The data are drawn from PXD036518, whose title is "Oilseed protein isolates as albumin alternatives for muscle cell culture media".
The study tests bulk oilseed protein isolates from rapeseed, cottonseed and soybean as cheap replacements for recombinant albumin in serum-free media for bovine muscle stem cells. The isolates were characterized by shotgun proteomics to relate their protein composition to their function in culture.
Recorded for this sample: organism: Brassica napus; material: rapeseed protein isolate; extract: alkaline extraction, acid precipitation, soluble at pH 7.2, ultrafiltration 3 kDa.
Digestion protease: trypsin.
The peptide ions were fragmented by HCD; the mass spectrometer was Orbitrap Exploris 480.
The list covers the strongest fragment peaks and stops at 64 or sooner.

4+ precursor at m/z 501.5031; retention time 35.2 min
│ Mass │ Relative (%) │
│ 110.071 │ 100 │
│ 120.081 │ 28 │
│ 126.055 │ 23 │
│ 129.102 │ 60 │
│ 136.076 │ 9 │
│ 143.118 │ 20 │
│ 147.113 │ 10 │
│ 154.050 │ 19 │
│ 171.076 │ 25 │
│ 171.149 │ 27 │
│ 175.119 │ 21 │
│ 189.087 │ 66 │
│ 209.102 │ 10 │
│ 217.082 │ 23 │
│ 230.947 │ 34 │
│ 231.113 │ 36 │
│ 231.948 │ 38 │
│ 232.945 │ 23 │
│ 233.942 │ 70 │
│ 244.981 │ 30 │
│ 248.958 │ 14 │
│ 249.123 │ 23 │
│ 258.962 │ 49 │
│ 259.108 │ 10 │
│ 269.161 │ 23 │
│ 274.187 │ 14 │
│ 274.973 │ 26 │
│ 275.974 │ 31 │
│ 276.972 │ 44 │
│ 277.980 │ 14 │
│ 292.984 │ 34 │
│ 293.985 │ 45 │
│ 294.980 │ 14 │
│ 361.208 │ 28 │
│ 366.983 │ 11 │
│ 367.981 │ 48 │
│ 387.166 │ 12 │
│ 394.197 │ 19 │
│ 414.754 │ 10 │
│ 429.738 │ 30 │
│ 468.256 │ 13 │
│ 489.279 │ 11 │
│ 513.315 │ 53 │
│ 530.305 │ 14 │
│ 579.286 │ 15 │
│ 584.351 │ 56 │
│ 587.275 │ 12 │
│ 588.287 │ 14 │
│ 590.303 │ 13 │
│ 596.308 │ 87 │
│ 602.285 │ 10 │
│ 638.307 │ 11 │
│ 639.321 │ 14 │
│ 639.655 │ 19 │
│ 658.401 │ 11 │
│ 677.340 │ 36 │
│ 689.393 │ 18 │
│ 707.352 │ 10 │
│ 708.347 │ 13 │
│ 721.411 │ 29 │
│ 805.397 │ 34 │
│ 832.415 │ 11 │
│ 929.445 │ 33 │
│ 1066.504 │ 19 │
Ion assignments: 175.119 (y1) | 513.315 (y4) | 584.351 (y5) | 721.411 (y6) | 361.208 (y6^2+) | 429.738 (y7^2+) | 588.287 (y9^2+) | 596.308 (y15^3+) | 639.321 (y16^3+) | 217.082 (b2) | 579.286 (y9-18^2+) | 189.087 (a2) | 110.071 (imm H) | 639.655 (y16^3+ isotope)
Putative peptide: SEGGRIEVW[Oxidation]DHHAPQLR, 0.70; alternatively another sequence or form, 0.30